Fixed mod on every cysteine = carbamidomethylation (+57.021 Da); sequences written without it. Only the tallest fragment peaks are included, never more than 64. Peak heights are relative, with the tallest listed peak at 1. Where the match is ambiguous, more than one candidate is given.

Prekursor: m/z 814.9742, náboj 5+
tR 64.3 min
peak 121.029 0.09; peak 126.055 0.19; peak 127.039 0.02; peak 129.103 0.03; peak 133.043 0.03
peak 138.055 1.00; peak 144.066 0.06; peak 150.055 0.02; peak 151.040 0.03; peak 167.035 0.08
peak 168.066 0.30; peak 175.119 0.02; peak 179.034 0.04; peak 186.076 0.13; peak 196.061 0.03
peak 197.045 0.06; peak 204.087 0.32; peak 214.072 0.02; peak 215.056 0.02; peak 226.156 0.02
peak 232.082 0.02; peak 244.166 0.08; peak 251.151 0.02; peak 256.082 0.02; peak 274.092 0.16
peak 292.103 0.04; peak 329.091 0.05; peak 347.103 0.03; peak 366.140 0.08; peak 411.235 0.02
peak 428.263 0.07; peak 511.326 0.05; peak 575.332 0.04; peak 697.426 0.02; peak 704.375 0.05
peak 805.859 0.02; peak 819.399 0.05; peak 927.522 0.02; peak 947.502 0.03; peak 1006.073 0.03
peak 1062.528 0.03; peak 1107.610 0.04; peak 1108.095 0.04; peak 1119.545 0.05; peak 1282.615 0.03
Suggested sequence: KLHINHNNLTESVGPLPK plus an N-glycan near 2060 Da; its composition is open [0.90]
Measured neutral mass: 4069.835 Da
What each peak is: y1-H2O 129.103, oxonium HexNAc fragment 138.055, oxonium HexNAc fragment 144.066, oxonium HexNAc-2H2O 168.066, oxonium HexNAc-H2O 186.076, oxonium HexNAc 204.087, y2-H2O 226.156, y2 244.166, LH internal 251.151, oxonium NeuAc-H2O 274.092, oxonium NeuAc 292.103, oxonium HexHexNAc 366.140, y5 511.326, y7 697.426, y9 927.522, Y0++ 1006.073, Y1++ 1107.610

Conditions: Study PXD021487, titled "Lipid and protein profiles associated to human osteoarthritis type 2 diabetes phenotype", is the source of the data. Organism: Homo sapiens. Sample conditions: material: cartilage; clinical group: osteoarthritis. Peptides were produced with trypsin as the protease. Instrument used: Q Exactive. Fragmentation used: HCD.